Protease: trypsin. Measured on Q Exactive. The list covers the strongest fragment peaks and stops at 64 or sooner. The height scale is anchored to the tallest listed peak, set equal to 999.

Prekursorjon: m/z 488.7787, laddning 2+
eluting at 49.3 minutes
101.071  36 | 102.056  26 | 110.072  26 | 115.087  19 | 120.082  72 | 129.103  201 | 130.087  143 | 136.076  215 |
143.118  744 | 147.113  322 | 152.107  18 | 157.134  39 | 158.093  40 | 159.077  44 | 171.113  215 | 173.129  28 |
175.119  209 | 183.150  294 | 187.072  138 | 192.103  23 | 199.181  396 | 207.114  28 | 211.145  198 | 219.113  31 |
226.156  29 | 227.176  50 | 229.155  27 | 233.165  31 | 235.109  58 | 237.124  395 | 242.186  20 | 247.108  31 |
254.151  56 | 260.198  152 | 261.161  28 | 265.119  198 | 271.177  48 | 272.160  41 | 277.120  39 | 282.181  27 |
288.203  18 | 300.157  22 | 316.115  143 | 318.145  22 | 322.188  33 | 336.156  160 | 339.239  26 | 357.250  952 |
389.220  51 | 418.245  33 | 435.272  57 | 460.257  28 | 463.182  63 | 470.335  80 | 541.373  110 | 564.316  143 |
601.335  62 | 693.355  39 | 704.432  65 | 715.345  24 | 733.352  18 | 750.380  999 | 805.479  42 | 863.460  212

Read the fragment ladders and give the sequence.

Charge 2+ and m/z 488.7787 put the neutral mass of the precursor at 975.543 Da.

y ladder as read from the C-terminus, with water plus a proton (19.018) as the base:
y1 175.119: +156.101 = R
y2 288.203: +113.084 = L/I
y3 435.272: +147.069 = F
y4 564.316: +129.044 = E
y5 693.355: +129.039 = E
y6 750.380: +57.025 = G
y7 863.460: +113.080 = L/I
MH+ - last y ion: 113.09 = L/I

IIGEEFIR matches; calculated mass 975.539 Da. Telling L from I takes more than these masses.

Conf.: very strong, 99%
Assignments:
- 750.380: y6+
- 199.181: a2+
- 863.460: y7+
- 175.119: y1+
- 316.115: internal GEE
- 564.316: y4+
- 120.082: immonium F
- 463.182: internal GEEF
- 435.272: y3+
- 227.176: b2+
- 271.177: y2-NH3+
- 158.093: y1-NH3+
- 693.355: y5+
- 418.245: y3-NH3+
- 102.056: immonium E
- 300.157: internal IGE
- 733.352: y6-NH3+
- 288.203: y2+
Looks chimeric with: GLTYAIPLK [z=2] - y1+ 147.113, b2+ 171.113, y2+ 260.198, b3+ 272.160, y3+ 357.250, y4+ 470.335, y5+ 541.373, y6+ 704.432, y7+ 805.479